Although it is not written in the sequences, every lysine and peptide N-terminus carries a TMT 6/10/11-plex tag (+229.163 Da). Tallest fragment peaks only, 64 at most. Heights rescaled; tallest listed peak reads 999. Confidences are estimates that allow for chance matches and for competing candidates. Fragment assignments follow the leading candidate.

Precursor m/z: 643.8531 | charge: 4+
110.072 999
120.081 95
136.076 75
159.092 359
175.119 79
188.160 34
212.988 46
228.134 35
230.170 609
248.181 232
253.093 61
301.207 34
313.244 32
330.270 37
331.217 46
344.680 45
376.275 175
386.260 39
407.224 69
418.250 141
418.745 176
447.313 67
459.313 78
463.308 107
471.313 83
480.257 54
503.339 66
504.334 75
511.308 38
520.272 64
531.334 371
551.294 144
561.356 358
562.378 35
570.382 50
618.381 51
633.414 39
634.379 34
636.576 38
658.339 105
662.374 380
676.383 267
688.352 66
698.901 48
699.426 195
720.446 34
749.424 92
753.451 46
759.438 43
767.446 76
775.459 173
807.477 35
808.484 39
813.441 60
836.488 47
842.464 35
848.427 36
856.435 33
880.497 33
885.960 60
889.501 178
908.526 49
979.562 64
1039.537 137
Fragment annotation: [(110.072, "imm H"), (159.092, "imm W"), (228.134, "int(LN)"), (230.170, "intact tag"), (253.093, "int(HD)"), (331.217, "b1"), (376.275, "y1"), (407.224, "y6^2"), (418.250, "b2"), (447.313, "y2"), (459.313, "int(TK)"), (503.339, "a3"), (504.334, "y3"), (520.272, "y8^2"), (531.334, "b3"), (561.356, "y4"), (634.379, "a4"), (662.374, "b4"), (676.383, "y5"), (698.901, "y9^2"), (749.424, "y10^2"), (759.438, "int(NWTK)"), (767.446, "b9^2"), (775.459, "b5"), (813.441, "y6"), (842.464, "y11^2"), (880.497, "b11^2"), (889.501, "b6"), (1039.537, "y8")]
Match: TSIMLNWTKPEHDGGAK
Confidence in the match: 99%
PTMs: only the fixed ones
Precursor error: -9.9 ppm
Matched intensity: 68%
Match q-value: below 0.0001
Protein match: Titin (TTN, A0A5F5PKC5)
Position in protein: 14888-14904
Precursor neutral mass: 2571.383 Da
Order not fixed by the main ion series: P10-E11

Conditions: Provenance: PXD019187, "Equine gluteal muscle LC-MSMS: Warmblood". Sample species: Equus caballus. Proteins were cut into peptides with trypsin. The mass spectrometer was Q Exactive HF.